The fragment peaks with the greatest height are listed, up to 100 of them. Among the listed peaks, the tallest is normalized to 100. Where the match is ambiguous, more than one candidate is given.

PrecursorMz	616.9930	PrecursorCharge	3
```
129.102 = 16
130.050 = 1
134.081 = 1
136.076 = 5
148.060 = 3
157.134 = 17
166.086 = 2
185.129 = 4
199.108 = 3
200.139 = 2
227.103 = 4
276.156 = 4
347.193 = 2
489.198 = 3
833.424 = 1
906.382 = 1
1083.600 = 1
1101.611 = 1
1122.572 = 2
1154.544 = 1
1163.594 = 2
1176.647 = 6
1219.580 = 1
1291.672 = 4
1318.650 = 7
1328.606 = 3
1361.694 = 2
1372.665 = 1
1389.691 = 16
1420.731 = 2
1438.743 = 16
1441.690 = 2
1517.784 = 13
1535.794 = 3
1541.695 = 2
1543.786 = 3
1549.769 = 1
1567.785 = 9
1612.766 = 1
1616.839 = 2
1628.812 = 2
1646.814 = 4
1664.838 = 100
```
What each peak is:
y1 +E: 148.060
y2 +K: 276.156
y3 +A: 347.193
y10: 1176.647
y11 +D: 1291.672
y12 +F: 1438.743
y13 +E: 1567.785
y14 +P: 1664.838
b2 +AL: 185.129
y1-H2O: 130.050
y9-H2O: 1101.611
y12-H2O: 1420.731
y13-H2O: 1549.769
y14-H2O: 1646.814
a2: 157.134
internal-PE-CO: 199.108
internal-AK: 200.139
internal-PE: 227.103
internal-PEFD: 489.198
Candidate: ALPEFDGKRFQNVAKE
Match confidence: 99%
Not ruled out: none
Modified residues: none
Elemental formula: C83H129N23O25
Share of listed intensity explained: 67%
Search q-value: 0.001
Order taken from the database: A1-L2, G7-V13

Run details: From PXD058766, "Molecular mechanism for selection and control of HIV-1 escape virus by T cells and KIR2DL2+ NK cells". The study covers Homo sapiens and Human immunodeficiency virus 1. Experimental condition: strain: CD4.221-C*12:02; material: B lymphoblastoid cells; treatment: HIV-1 NL4-3 PolV472A infection; genotype: virus Pol V472A mutant; time: 3 days post infection; extract: HLA class I peptides (W6/32 immunoprecipitation); fraction: odd fraction pool. No protease was added before measurement. Source instrument: Q Exactive HF.